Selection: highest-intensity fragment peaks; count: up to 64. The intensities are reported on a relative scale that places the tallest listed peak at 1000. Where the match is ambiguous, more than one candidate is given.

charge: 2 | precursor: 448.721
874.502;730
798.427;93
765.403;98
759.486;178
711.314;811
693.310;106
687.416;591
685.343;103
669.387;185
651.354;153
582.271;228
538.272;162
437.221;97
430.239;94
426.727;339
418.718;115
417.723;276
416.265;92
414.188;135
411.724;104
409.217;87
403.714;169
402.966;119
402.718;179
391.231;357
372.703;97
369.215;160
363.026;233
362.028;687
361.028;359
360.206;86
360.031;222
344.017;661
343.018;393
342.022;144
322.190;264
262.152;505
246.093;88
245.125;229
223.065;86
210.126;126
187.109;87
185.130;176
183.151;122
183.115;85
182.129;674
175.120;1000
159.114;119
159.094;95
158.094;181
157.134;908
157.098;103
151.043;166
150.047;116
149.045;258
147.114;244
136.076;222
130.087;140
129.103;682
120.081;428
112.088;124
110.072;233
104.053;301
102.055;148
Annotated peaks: 175.120 -> y(1) +R | 437.221 -> y(3) +FD | 538.272 -> y(4) +T | 651.354 -> y(5) +L | 765.403 -> y(6) +N | 246.093 -> b(2) +MN | 158.094 -> y(1)-NH3 | 104.053 -> imm M | 112.088 -> imm R-NH3 | 120.081 -> imm F
Top candidate: MNLTFDR (99%)
Modified residues: none
Theoretical neutral mass: 895.4222 Da
Explained intensity: 16%
Bonds covered: 5 of 6
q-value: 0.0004
Protein's organism: Saccharomyces cerevisiae
Observed mass: 895.427 Da
Stretches of unproven order: F5-D6

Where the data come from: Source organism: Saccharomyces cerevisiae. Conditions of this sample: material: mitochondria; genotype: fmp40 deletion; method: Orbitrap Exploris 480, DDA positive mode. Digestion of the proteins employed trypsin. MS2 fragmentation method: HCD.